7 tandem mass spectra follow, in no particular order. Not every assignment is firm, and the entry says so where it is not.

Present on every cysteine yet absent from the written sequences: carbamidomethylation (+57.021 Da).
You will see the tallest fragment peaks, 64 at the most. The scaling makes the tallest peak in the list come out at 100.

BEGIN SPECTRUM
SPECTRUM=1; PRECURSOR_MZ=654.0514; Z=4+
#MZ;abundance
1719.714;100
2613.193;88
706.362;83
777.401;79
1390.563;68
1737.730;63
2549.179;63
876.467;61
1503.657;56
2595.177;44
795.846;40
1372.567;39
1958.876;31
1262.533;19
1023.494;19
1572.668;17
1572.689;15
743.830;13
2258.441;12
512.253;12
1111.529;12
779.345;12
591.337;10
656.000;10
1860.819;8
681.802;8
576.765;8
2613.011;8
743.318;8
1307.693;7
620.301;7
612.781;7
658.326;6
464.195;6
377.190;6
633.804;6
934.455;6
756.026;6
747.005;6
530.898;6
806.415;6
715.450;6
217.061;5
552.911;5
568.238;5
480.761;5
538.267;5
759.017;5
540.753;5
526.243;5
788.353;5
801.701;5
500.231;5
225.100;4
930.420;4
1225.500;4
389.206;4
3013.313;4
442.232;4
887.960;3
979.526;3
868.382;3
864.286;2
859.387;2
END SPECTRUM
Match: FHTVRDEECSELSM[+15.9949]VADK[+86.0368]TEK (prob. 40%); alternatively another sequence or form (prob. 60%)
Annotated peaks: y4 (591.337), y5 (706.362), y6 (777.401), y6++ (389.206), y7 (876.467), y8 (1023.494), y8++ (512.253), b11 (1390.563), b11+++ (464.195), b12 (1503.657), b13++ (795.846), b13+++ (530.898), b14 (1737.730), b7-NH3 (868.382), b11-H2O (1372.567), b12-H2O++ (743.318), b12-NH3++ (743.830), b13-H2O (1572.668), b14-H2O (1719.714), precursor (2613.193)

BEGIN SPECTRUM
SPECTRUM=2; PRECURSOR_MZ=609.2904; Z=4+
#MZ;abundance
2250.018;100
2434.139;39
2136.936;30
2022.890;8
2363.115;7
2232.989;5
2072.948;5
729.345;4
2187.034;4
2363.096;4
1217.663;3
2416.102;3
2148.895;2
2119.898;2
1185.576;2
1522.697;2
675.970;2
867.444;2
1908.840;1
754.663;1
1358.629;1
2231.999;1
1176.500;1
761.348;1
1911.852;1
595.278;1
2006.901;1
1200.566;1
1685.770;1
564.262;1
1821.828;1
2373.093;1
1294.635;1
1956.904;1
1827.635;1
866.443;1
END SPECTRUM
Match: ALLNNSHYYHM[+15.9949]AHGK[+86.0368]DFASR (prob. 85%); alternatively another sequence or form (prob. 15%)
Elemental formula: C107H156N32O32S | Calculated mass: 2433.1284 Da
Annotated peaks: y5 (595.278), y7 (866.443), y11 (1358.629), y12++ (761.348), y14 (1821.828), y15 (1908.840), y16 (2022.890), y17 (2136.936), y18 (2250.018), y19 (2363.096), y11-CH4SO (1294.635), y17-CH4SO (2072.948), y17-NH3 (2119.898), y18-H2O (2231.999), y18-NH3 (2232.989), precursor (2434.139)

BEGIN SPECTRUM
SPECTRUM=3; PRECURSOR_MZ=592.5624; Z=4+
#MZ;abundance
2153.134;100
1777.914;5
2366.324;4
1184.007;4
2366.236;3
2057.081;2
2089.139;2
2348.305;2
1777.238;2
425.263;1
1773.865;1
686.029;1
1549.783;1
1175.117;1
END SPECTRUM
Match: none found

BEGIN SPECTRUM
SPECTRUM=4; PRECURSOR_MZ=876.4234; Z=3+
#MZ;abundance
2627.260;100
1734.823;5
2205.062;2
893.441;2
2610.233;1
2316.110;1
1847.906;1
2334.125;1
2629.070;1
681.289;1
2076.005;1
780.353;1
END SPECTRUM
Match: FFQEEVIPHHTEWEK[+72.0211]AGEVSR (prob. 30%); alternatively another sequence or form (prob. 70%)
Annotated peaks: y14 (1734.823), y15 (1847.906), y17 (2076.005), y18 (2205.062), b5 (681.289), b6 (780.353), b7 (893.441), y19-NH3 (2316.110), precursor (2627.260)

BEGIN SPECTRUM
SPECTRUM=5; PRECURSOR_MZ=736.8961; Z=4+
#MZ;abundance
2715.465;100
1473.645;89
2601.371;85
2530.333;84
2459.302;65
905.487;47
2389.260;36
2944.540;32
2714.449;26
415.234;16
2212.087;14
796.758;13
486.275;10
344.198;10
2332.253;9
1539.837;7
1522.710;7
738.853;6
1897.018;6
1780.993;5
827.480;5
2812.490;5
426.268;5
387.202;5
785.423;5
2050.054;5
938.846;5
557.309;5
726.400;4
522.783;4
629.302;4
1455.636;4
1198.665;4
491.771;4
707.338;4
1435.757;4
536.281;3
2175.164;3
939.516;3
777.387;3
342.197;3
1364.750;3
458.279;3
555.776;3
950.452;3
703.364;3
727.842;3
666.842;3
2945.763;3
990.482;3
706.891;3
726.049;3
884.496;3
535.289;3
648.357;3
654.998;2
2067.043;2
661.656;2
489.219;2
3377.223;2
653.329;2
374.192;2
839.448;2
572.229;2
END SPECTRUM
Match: MVLAAAGGVEHQQLLDLAQK[+86.0368]HLSSVSR (prob. 35%); alternatively another sequence or form (prob. 65%)
Annotated peaks: y5 (535.289), y6 (648.357), y7 (785.423), y10 (1198.665), y13 (1539.837), y15 (1780.993), y18 (2175.164), y21+++ (796.758), y22 (2459.302), y23 (2530.333), y24 (2601.371), y25 (2714.449), y25+++ (905.487), b3 (344.198), b4 (415.234), b5 (486.275), b6 (557.309), b14++ (703.364), y8-NH3++ (491.771), a5 (458.279)

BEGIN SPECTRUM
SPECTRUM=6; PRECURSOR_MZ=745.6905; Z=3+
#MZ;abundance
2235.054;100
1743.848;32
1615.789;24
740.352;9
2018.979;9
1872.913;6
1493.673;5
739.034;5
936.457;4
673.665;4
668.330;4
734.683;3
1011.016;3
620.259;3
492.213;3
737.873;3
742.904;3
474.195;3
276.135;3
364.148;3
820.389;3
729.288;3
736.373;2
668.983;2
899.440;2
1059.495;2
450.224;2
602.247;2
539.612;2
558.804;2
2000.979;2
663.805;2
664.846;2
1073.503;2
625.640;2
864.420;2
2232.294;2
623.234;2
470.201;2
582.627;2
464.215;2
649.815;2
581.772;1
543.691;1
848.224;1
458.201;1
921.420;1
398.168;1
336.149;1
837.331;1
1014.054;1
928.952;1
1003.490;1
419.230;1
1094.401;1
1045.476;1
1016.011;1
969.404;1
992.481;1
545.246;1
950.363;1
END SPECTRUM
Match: TDFQQGCAK[+86.0368]TLYHSVHEK (prob. 35%); alternatively another sequence or form (prob. 65%)
Annotated peaks: y6 (736.373), y7 (899.440), y7++ (450.224), y13 (1615.789), y14 (1743.848), y15++ (936.457), y16 (2018.979), y16+++ (673.665), b3 (364.148), b4 (492.213), b5 (620.259), b7 (837.331), y16-H2O (2000.979), b4-H2O (474.195), b5-H2O (602.247), a3 (336.149), a4 (464.215), precursor (2235.054)

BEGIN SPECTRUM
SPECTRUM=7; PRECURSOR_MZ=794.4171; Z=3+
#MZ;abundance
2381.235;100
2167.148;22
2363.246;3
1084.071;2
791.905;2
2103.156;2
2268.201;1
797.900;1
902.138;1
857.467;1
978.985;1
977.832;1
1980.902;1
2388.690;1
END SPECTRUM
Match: DVPENLHK[+86.0368]M[+15.9949]AEHNLLLHLR (prob. 30%); alternatively another sequence or form (prob. 70%)
Annotated peaks: y13++ (857.467), y17 (2167.148), y17++ (1084.071), b16++ (978.985), y17-CH4SO (2103.156), precursor (2381.235)

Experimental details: Organism(s): Mus musculus. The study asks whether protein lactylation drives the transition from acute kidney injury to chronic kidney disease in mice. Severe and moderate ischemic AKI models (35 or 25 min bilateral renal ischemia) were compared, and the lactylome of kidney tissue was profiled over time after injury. Proteins were digested with trypsin. The spectra were recorded on timsTOF Pro. Fragment peaks have been charge-reduced to 1+ wherever their charge could be determined.